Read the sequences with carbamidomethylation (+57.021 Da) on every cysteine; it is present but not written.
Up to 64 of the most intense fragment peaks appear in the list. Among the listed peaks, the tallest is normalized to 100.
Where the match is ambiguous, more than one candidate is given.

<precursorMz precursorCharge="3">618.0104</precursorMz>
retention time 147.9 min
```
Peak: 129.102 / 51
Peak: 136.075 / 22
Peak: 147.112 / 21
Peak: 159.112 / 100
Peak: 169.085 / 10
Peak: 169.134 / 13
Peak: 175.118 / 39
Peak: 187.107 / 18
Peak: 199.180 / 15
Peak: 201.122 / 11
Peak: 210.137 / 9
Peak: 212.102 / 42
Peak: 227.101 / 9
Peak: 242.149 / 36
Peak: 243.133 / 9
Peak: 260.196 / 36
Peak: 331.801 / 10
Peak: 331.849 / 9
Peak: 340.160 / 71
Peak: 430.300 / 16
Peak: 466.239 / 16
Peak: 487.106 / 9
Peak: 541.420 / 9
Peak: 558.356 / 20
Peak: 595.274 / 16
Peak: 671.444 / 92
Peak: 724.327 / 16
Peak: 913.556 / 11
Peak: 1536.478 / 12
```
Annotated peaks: 147.112 -> y1 +K; 260.196 -> y2 +L; 430.300 -> y4 +AV; 558.356 -> y5 +Q; 671.444 -> y6 +L; 913.556 -> y8 +EI; 187.107 -> b2 +SV; 129.102 -> y1-H2O; 159.112 -> a2; 212.102 -> internal PN; 242.149 -> internal LQ; 243.133 -> internal EI; 340.160 -> internal PNQ
Putative peptide: SVPNQPTTNEILQAVLK (0.90)
Share of listed intensity explained: 70% | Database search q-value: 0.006 | Protein match: Proteasome adapter and scaffold protein ECM29 (Ecpas, Q6PDI5) | Organism: Mus musculus | Stretches of unproven order: S1-V2, P3-N9, E10-I11, A14-V15

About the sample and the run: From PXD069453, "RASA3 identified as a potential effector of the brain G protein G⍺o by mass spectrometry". Organism(s): Mus musculus. Conditions of this sample: material: whole brain lysate immunoprecipitate; treatment: anti-Gαo IP, GTPγS; dose: 100 µM nucleotide; extract: gel plug in-gel tryptic digest. Proteins were proteolysed with trypsin. For these measurements the instrument was Q Exactive Plus and fragmentation was done by HCD.